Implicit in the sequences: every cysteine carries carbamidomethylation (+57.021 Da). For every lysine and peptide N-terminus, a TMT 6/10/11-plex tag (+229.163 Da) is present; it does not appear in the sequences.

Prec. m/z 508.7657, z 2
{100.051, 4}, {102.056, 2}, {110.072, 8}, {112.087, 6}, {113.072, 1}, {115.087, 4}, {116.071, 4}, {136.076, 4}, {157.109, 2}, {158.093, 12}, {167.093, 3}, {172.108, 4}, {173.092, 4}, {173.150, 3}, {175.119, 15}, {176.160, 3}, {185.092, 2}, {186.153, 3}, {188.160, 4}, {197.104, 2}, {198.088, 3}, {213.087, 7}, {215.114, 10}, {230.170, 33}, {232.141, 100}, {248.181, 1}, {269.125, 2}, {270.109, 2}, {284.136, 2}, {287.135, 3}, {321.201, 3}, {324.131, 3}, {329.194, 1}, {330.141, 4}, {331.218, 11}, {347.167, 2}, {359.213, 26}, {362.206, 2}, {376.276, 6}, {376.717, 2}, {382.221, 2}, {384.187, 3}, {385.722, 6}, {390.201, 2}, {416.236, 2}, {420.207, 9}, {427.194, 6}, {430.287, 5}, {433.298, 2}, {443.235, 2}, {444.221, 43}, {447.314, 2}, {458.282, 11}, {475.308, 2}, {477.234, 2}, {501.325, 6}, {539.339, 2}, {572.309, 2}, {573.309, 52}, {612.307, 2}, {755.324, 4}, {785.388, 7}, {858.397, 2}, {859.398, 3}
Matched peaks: 175.12 is y1, 232.14 is y2, 347.17 is y3, 444.22 is y4, 359.21 is b1, 458.28 is b2, 573.31 is b3, 785.39 is b5, 157.11 is y1-H2O, 158.09 is y1-NH3, 215.11 is y2-NH3, 330.14 is y3-NH3, 427.19 is y4-NH3, 331.22 is a1, 430.29 is a2, 185.09 is int. DP-CO, 213.09 is int. DP, 270.11 is int. PDG, 102.06 is imm. E, 112.09 is imm. R-NH3, 230.17 is tag ion
Likeliest peptide: EVDPDGR (confident)
Mods: only the fixed ones
Calculated monoisotopic mass: 1015.5137 Da
Mass error: +3.1 ppm
Source protein: Dynamin-1-like protein (Dnm1l, Q8K1M6)
Organism: Mus musculus
Residues the ladder does not order: none

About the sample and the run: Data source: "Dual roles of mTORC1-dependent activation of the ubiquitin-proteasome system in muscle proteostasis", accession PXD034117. Organism of origin: Mus musculus. Sample details: material: skeletal muscle. The sample was digested using trypsin. Source instrument: Q Exactive HF.